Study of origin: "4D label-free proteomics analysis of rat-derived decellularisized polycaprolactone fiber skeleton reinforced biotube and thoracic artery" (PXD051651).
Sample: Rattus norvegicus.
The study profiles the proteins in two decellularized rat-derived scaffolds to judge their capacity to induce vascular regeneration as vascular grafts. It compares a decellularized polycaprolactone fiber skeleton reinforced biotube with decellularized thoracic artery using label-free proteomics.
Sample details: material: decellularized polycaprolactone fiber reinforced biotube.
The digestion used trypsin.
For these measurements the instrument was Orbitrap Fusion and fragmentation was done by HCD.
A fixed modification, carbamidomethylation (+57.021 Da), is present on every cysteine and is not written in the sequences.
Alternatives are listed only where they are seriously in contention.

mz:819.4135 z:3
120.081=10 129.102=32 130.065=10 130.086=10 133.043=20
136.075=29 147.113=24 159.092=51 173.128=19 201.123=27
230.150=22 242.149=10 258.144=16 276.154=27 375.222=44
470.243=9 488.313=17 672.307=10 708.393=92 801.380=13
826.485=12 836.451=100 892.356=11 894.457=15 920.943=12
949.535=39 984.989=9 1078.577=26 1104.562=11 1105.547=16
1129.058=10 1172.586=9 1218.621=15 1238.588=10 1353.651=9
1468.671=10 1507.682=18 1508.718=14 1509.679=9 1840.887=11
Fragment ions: 129.102 -> y1-18, 130.086 -> y1-17, 133.043 -> imm. C(cam), 136.075 -> imm. Y, 147.113 -> y1, 159.092 -> imm. W, 173.128 -> a2, 201.123 -> b2, 230.150 -> internal TK, 242.149 -> internal IQ, 258.144 -> y2-18, 276.154 -> y2, 375.222 -> y3, 470.243 -> b4-18, 488.313 -> y4, 708.393 -> y6, 826.485 -> b7, 836.451 -> y7, 920.943 -> y16^2, 949.535 -> y8, 984.989 -> y17^2, 1078.577 -> y9, 1104.562 -> b9, 1218.621 -> b11, 1238.588 -> y10, 1507.682 -> b13, 1840.887 -> y16
First choice: LSWTKPIYDGGCEIQGYIVEK, 99%
Error: +3.8 ppm
Bond coverage: 14 of 20
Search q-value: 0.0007
Organism: Rattus norvegicus